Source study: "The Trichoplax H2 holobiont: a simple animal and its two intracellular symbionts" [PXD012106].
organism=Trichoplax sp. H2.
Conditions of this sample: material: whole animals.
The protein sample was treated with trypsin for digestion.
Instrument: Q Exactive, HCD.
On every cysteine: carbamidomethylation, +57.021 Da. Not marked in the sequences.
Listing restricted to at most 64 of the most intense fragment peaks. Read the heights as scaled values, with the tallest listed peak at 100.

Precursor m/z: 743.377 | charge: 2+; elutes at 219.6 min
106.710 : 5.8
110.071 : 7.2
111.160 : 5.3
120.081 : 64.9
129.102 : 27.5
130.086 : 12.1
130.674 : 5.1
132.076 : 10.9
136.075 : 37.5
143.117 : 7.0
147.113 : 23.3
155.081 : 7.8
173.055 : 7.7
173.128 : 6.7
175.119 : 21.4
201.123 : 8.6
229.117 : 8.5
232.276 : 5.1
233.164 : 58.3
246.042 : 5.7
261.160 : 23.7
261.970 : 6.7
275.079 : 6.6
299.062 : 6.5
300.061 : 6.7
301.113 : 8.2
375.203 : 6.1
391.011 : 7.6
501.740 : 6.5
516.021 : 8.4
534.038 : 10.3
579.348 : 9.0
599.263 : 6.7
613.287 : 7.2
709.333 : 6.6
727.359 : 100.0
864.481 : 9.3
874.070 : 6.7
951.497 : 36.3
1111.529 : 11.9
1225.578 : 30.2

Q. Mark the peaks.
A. 120.081 F immonium, 129.102 y1-H2O+, 130.086 y1-NH3+, 136.075 Y immonium, 147.113 y1+, 233.164 a2+, 261.160 b2+, 275.079 int. NC, 375.203 b3+, 579.348 y5+, 613.287 y11++, 864.481 y8+, 951.497 y9+, 1111.529 y10+, 1225.578 y11+

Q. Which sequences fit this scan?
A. IFNCSDAVAYVVK [99%]

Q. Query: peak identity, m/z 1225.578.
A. m/z 1225.578, ion y11+, the last 11 residues (NCSDAVAYVVK), charge 1+.